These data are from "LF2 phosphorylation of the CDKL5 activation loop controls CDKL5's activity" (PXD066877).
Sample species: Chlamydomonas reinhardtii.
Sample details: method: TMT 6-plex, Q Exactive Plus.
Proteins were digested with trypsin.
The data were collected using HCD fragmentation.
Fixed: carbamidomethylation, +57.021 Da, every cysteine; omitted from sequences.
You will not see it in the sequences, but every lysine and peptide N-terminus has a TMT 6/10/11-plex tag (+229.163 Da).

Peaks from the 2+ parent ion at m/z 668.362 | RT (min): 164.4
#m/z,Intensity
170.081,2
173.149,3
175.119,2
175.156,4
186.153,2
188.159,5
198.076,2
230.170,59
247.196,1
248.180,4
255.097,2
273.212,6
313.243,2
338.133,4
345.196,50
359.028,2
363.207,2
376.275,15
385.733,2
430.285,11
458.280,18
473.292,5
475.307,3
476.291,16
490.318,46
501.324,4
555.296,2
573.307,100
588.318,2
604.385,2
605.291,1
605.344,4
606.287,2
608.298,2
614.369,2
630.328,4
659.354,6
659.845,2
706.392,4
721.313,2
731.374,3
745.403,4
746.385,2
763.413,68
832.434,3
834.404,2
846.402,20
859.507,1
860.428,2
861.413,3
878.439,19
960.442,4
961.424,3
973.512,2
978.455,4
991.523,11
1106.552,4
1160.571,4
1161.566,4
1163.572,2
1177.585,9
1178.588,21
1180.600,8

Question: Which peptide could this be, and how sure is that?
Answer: DLDGTDNK
Posterior probability: 99%

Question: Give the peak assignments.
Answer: 230.170 whole tag; 345.196 b1; 376.275 y1; 430.285 a2; 458.280 b2; 473.292 y2-NH3; 490.318 y2; 555.296 b3-H2O; 573.307 b3; 588.318 y3-NH3; 605.344 y3; 630.328 b4; 659.354 precursor-H2O(2+); 659.845 precursor-NH3(2+); 706.392 y4; 731.374 b5; 745.403 y5-H2O; 746.385 y5-NH3; 763.413 y5; 846.402 b6; 860.428 y6-H2O; 861.413 y6-NH3; 878.439 y6; 960.442 b7; 973.512 y7-H2O; 991.523 y7

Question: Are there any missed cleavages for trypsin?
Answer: Missed cleavages: none.

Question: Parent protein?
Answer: Enolase (ENO, P31683), residues 33 to 40 (shared; other genes: 1).